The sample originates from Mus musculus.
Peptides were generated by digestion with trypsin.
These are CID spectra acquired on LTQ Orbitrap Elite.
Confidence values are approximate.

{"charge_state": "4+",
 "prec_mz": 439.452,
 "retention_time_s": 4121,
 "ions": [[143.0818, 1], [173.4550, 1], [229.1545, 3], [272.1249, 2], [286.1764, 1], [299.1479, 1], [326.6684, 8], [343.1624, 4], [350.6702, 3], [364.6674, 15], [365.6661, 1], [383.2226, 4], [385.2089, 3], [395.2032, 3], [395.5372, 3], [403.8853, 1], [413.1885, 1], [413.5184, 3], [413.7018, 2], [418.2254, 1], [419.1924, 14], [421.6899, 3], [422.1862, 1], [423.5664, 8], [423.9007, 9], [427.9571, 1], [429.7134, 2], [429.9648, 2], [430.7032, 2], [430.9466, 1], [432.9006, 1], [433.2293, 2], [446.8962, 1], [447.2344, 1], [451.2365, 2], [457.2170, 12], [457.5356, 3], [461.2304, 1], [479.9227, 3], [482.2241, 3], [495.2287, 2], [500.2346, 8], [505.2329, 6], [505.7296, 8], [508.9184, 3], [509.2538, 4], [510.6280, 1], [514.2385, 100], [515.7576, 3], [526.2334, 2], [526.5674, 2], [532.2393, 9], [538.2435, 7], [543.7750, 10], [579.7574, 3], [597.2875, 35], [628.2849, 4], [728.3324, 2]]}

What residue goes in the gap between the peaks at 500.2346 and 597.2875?
A difference of 97.0529 is observed; it matches proline (P), residue mass 97.0528.

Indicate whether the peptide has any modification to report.
Modifications to report: none.

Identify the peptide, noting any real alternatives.
AAEIDPMNSDVYHHR, almost certain, 99%

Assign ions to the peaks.
y6 2+ 413.7018 | y7 2+ 457.2170 | y8 2+ 514.2385 | y8 3+ 343.1624 | y9 2+ 579.7574 | y10 2+ 628.2849 | y10 3+ 419.1924 | y11 3+ 457.5356 | y12 3+ 495.2287 | y13 3+ 538.2435 | b2 143.0818 | b3 272.1249 | b4 385.2089 | b5 500.2346 | b6 597.2875 | b7 728.3324 | y8-H2O 2+ 505.2329 | y8-NH3 2+ 505.7296 | b5-H2O 482.2241

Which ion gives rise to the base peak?
The peak at m/z 514.2385 is y8 2+: the last 8 residues (NSDVYHHR), charge 2+.

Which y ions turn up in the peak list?
y6, y7, y8, y9, y10, y11, y12 and y13.

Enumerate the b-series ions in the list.
b2, b3, b4, b5, b6 and b7.